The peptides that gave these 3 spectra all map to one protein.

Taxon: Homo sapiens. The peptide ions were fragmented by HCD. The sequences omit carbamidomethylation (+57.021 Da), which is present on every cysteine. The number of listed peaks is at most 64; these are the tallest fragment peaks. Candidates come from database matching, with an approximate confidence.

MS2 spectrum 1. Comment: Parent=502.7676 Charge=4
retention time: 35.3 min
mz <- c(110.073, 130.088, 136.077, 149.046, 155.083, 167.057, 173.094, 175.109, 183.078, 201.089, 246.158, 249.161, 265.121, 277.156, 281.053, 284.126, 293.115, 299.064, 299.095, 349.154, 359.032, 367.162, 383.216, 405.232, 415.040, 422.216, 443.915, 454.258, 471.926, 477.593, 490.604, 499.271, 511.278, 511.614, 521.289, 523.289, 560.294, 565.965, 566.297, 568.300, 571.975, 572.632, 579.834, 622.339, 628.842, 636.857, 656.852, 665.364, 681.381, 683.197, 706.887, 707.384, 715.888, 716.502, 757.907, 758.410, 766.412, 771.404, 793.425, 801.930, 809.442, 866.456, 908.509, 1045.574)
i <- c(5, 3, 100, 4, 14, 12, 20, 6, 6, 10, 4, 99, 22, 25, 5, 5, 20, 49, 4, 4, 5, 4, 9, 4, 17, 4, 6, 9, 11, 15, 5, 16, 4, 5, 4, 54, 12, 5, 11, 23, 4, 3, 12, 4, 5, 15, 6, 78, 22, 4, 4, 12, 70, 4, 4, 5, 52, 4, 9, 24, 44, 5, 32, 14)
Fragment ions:
  110.073 immonium H
  136.077 immonium Y
  155.083 int. AT-H2O
  173.094 int. AT
  183.078 int. EA-H2O
  201.089 int. EA
  246.158 y2
  249.161 a2
  265.121 int. YE-CO
  277.156 b2
  293.115 int. YE
  383.216 y3
  405.232 y7^2+
  422.216 int. GNLH
  443.915 y12^3+
  454.258 y4
  477.593 y13^3+
  511.278 y14^3+
  511.614 y14^3+ isotope
  523.289 y9^2+
  568.300 y5
  579.834 y10^2+
  636.857 y11^2+
  656.852 y12-NH3^2+
  665.364 y12^2+
  681.381 y6
  706.887 y13-H2O^2+
  707.384 y13-NH3^2+
  715.888 y13^2+
  757.907 y14-NH3^2+
  758.410 y14-NH3^2+ isotope
  766.412 y14^2+
  793.425 y15-NH3^2+
  801.930 y15^2+
  809.442 y7
  866.456 y16^2+
  908.509 y8
  1045.574 y9
Top hit: LYEATTGNLHVQINAHAR
Match confidence: 0.99

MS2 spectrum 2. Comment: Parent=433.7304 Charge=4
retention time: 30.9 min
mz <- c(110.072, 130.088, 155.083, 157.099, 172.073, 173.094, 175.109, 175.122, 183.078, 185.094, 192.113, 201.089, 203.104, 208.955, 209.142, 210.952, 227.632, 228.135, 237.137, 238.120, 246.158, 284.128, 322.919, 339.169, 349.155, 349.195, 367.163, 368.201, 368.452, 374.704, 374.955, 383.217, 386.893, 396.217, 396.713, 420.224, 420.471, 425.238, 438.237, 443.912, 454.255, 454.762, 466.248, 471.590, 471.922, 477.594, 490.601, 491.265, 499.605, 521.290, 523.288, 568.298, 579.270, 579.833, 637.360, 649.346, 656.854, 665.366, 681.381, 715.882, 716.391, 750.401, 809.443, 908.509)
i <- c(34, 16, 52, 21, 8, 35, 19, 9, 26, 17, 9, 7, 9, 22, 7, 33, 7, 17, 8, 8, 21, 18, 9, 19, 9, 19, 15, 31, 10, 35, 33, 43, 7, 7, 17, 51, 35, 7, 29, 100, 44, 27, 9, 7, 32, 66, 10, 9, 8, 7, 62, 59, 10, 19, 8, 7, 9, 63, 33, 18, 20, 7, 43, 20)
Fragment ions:
  110.072 immonium H
  172.073 int. GN
  173.094 a2
  175.109 int. TT-CO
  175.122 y1
  183.078 b2-H2O
  185.094 int. TT-H2O
  192.113 y3^2+
  201.089 b2
  203.104 int. TT
  209.142 int. HV-CO
  227.632 y4^2+
  228.135 int. NL
  237.137 int. HV
  246.158 y2
  284.128 b3-H2O
  349.195 y9^3+
  383.217 y3
  386.893 y10^3+
  396.713 y7-NH3^2+
  443.912 y12^3+
  454.255 y4
  454.762 y8^2+
  477.594 y13^3+
  523.288 y9^2+
  568.298 y5
  579.833 y10^2+
  656.854 y12-NH3^2+
  665.366 y12^2+
  681.381 y6
  715.882 y13^2+
  809.443 y7
  908.509 y8
Top hit: EATTGNLHVQINAHAR
Match confidence: 0.99

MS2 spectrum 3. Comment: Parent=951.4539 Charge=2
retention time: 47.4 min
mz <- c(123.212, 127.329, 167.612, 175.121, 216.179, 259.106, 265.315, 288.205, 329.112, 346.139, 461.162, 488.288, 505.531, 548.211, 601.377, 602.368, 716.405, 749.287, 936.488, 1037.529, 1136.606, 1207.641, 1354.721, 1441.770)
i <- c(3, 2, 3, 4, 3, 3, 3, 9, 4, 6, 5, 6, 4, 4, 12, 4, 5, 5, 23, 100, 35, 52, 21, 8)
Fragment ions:
  175.121 y1
  259.106 int. SGN
  288.205 y2
  329.112 b4-H2O
  346.139 int. SSGN
  461.162 b5
  488.288 y4
  601.377 y5
  716.405 y6
  749.287 b8-NH3
  936.488 y8
  1037.529 y9
  1136.606 y10
  1207.641 y11
  1354.721 y12
Top hit: DSSGNSFAVTGYDLAEIR
Match confidence: 0.99

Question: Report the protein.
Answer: WD repeat-containing protein 54 (WDR54, Q9H977).

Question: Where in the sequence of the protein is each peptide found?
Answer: LYEATTGNLHVQINAHAR (236-253), EATTGNLHVQINAHAR (238-253), DSSGNSFAVTGYDLAEIR (312-329).

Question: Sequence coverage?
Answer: Out of 334 residues, 36; that is 11%.